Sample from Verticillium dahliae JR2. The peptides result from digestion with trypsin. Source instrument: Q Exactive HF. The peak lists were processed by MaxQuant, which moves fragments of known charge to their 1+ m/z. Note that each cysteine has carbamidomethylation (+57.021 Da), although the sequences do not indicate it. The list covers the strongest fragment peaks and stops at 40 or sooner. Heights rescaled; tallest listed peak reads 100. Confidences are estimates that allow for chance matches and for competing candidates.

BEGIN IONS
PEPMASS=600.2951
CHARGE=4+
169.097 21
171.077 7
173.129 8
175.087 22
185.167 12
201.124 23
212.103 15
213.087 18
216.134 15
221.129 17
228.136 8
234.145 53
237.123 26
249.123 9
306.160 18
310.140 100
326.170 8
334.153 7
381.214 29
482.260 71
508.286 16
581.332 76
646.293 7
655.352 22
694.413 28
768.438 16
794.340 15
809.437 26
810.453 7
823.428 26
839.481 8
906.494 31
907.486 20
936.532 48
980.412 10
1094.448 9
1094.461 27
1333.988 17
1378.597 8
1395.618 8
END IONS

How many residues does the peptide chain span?
20 residues long.

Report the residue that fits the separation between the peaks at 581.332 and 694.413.
A difference of 113.081 is observed; it matches leucine or isoleucine (L/I), residue mass 113.084.

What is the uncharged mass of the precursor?
The calculation (m/z − 1.00728) × 4 returns 2397.151 Da.

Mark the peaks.
173.13 is internal VT-CO; 201.12 is internal VT; 213.09 is internal PD; 216.13 is y2-H2O; 221.13 is internal TF-CO; 228.14 is internal NL; 234.15 is y2; 249.12 is internal TF; 306.16 is a2; 310.14 is internal PPD; 326.17 is internal PDI; 334.15 is b2; 381.21 is y3; 482.26 is y4; 581.33 is y5; 646.29 is b10-NH3(2+); 694.41 is y6; 794.34 is b6; 809.44 is y7; 906.49 is y8; 980.41 is b7; 1094.46 is b8; 1378.60 is b11-NH3; 1395.62 is b11

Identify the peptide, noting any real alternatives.
FWGHEHWNLTSPPDIVTFSK (confident)

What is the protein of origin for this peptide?
4-aminobutyrate aminotransferase (BJF96_g9582, A0A2J8CPC2), residues 299 to 318.

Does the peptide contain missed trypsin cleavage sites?
Missed cleavages: none.

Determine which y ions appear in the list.
y2, y3, y4, y5, y6, y7 and y8.